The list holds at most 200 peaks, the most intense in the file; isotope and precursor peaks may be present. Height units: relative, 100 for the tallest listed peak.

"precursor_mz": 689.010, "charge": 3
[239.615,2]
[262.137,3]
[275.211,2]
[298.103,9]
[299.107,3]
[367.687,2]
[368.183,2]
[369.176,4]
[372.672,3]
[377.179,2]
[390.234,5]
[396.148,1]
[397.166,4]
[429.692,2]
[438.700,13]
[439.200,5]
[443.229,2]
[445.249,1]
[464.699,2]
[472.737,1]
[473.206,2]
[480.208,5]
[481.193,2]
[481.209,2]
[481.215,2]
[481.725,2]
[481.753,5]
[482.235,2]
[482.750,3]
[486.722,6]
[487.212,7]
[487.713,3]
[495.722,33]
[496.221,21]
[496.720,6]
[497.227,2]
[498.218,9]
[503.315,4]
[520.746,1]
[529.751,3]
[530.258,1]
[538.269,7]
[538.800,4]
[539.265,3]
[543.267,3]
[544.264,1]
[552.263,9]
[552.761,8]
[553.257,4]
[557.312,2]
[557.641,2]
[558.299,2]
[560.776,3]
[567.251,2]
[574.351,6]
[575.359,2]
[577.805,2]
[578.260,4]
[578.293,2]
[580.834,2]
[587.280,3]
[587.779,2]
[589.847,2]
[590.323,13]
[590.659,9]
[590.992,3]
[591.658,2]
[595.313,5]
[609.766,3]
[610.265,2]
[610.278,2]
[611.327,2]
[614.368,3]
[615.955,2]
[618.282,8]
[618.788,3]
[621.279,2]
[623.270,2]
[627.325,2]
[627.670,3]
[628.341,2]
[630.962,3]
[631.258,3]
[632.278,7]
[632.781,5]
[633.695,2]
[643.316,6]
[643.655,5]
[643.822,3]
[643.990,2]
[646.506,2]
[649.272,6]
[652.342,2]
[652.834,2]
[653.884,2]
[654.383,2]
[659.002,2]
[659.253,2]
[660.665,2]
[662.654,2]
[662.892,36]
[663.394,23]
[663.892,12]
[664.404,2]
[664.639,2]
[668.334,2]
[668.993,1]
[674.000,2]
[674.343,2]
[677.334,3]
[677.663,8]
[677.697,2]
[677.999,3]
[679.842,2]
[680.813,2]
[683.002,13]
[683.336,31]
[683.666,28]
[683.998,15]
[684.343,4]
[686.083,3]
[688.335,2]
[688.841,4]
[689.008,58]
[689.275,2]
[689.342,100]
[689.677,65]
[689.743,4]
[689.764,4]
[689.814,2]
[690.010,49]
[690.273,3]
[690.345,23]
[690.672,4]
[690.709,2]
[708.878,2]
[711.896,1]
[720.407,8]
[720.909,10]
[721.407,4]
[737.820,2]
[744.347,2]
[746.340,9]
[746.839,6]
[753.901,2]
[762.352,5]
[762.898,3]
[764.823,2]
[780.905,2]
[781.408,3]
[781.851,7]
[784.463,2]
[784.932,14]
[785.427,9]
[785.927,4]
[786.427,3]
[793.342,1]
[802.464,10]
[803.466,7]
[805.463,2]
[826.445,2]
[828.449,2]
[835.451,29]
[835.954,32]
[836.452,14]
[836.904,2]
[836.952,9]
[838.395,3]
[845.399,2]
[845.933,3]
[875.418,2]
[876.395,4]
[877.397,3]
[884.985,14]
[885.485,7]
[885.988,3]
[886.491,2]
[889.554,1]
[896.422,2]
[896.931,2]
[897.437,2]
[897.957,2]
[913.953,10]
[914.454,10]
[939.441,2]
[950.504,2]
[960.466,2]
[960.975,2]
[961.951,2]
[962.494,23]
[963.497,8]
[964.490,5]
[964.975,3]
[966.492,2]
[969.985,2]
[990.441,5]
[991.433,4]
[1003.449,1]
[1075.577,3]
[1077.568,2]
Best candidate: HTHEGSINNLC(+57.02)LDAIKDK
Probability: 99%
PTMs: carbamidomethylation on C11; Share of listed intensity explained: 49%; Backbone bonds with an ion: 13 of 17; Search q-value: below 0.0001; Protein: Argininosuccinate lyase (argH, A0AAC9D488); Stretches of unproven order: H3-E4, G5-S6, L12-D13, D17-K18
Marked peaks: 689.342 parent+++ iso1, 689.677 parent+++ iso2, 689.008 parent+++, 495.722 b9++, 683.336 parent-NH3+++, 683.666 parent-NH3+++ iso1, 962.494 y8, 496.221 b9++ iso1, 683.998 parent-NH3+++ iso2, 438.700 b8++, 683.002 parent-H2O+++, 914.454 y16++ iso1, 802.464 y7, 913.953 y16++, 552.263 b10++, 746.340 b13++, 963.497 y8 iso1, 552.761 b10++ iso1, 632.278 b11++, 781.851 b14++, 803.466 y7 iso1, 643.316 y17+++, 649.272 b6, 486.722 b9-H2O++, 574.351 y5, 496.720 b9++ iso2, 746.839 b13++ iso1, 595.313 y10++, 439.200 b8++ iso1, 990.441 b9, 390.234 y3, 481.753 y8++, 762.352 b7, 632.781 b11++ iso1, 643.655 y17+++ iso1, 503.315 y4, 876.395 b8, 553.257 b10++ iso2, 631.258 b6-H2O, 1075.577 y9, 372.672 b7-H2O++, 877.397 b8 iso1, 262.137 y2, 838.395 b15++, 781.408 y14++ iso1, 623.270 b11-H2O++, 429.692 b8-H2O++, 744.347 b7-H2O, 708.878 y12++, 780.905 y14++, 575.359 y5 iso1, 643.990 y17+++ iso2, 652.342 y11++, 737.820 b13-NH3++, 836.904 y15-NH3++

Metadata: Sample from Flavobacterium sp. F52. Sample details: strain: DSM2064 (UW101); material: whole cells; medium: minimal A medium with xyloglucan. The digestion used trypsin. These spectra were measured on Orbitrap Fusion.